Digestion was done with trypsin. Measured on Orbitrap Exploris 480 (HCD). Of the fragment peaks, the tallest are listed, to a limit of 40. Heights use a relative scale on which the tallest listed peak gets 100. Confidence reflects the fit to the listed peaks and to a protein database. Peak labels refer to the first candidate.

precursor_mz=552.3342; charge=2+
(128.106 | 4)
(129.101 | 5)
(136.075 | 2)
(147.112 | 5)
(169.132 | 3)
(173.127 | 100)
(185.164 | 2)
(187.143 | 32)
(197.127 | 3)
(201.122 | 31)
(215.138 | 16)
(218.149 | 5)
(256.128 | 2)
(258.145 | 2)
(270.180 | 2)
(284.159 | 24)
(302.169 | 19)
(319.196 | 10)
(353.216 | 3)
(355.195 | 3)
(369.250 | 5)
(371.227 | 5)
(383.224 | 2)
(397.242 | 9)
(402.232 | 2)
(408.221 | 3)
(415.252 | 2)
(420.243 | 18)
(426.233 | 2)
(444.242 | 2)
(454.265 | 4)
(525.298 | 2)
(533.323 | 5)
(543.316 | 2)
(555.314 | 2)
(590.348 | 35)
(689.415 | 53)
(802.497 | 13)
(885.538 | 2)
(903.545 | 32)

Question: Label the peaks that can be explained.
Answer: 147.112 (y_1 +K); 218.149 (y_2 +A); 319.196 (y_3 +T); 420.243 (y_4 +T); 533.323 (y_5 +I); 590.348 (y_6 +G); 689.415 (y_7 +V); 802.497 (y_8 +I); 903.545 (y_9 +T); 201.122 (b_2 +SI); 302.169 (b_3 +T); 415.252 (b_4 +I); 129.101 (y_1-H2O); 402.232 (y_4-H2O); 885.538 (y_9-H2O); 284.159 (b_3-H2O); 397.242 (b_4-H2O); 173.127 (a_2); 187.143 (internal IT-CO); 197.127 (internal IT-H2O); 215.138 (internal IT); 270.180 (internal IVG); 371.227 (internal TIVG)

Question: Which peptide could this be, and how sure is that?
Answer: SITIVGITTAK 0.99

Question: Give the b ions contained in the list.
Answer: b2, b3 and b4.